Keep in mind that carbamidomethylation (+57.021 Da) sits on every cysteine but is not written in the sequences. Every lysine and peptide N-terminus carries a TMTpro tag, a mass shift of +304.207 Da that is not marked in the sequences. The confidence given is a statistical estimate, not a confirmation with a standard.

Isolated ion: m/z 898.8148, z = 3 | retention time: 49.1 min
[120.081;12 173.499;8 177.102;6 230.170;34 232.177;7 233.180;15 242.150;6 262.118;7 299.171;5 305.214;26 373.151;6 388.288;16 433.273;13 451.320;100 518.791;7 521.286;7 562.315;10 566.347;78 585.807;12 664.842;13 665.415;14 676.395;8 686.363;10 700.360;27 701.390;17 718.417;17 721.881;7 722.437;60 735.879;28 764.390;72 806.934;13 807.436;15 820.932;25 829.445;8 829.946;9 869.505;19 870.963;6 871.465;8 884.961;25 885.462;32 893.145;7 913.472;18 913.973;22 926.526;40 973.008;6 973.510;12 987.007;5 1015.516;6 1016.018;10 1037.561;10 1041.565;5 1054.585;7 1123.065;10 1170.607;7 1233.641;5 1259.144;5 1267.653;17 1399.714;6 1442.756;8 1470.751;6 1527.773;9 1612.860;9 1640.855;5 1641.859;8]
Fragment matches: 120.081 Imm-F; 242.150 int(LQ); 262.118 int(GFG); 299.171 int(GLQ); 305.214 intact tag; 433.273 b1; 451.320 y1; 518.791 y7-18^2+; 521.286 b6^2+; 562.315 b2; 566.347 y2; 585.807 b7^2+; 664.842 b9^2+; 665.415 y3; 700.360 b10^2+; 701.390 b3-17; 718.417 b3; 722.437 y4; 735.879 b11^2+; 764.390 b12^2+; 820.932 b13^2+; 869.505 y5; 884.961 b14^2+; 885.462 b14^2+ isotope; 893.145 parent-17^3+; 913.472 b15^2+; 913.973 b15^2+ isotope; 926.526 y6; 987.007 b16^2+; 1015.516 b17^2+; 1016.018 b17^2+ isotope; 1037.561 y7-17; 1041.565 b6; 1054.585 y7; 1123.065 y19-17^2+; 1170.607 b7; 1399.714 b10; 1442.756 a11; 1470.751 b11; 1527.773 b12; 1612.860 a13; 1640.855 b13; 1641.859 b13 isotope
Suggested sequence: QERPPEEGTAAGLQGFGVDK
ID confidence: 99%
Elemental formula: C105[13C]14H190N28[15N]4O38 | Theoretical neutral mass: 2693.4270 Da | Explained intensity: 79% | Source protein: CKLF-like MARVEL transmembrane domain containing 5 (Cmtm5, D3ZQ46) | Organism: Rattus norvegicus | Neutral mass: 2693.423 Da

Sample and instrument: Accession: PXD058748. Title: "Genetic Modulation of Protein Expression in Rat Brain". The sample derives from Rattus norvegicus. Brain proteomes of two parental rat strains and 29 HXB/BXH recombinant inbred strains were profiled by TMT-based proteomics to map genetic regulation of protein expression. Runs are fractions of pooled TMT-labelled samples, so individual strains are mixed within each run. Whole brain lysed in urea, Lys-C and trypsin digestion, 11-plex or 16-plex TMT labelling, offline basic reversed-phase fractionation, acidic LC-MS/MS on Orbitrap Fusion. Experimental condition: material: whole brain. The protease here was trypsin. The instrument was Orbitrap Fusion, and the fragmentation method was HCD.